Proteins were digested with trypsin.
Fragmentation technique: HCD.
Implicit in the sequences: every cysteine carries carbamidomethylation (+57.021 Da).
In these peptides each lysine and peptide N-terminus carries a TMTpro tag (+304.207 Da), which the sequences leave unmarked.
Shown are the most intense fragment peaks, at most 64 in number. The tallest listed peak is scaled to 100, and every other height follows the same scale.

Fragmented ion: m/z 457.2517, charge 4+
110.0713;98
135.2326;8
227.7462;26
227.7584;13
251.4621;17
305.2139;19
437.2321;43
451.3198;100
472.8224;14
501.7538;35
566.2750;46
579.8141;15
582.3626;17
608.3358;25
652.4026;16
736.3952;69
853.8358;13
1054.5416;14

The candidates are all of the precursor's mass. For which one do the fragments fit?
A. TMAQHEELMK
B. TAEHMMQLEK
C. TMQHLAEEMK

Candidate A. b and y ions matched in the spectrum: 7 for A, 1 for B and 2 for C.

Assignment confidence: secure, 99%
Fragment annotation:
451.32	y1
110.07	imm(H)
736.40	b4
566.28	b7^2
437.23	b5^2
501.75	b6^2
608.34	b3
305.21	tag ion
582.36	y2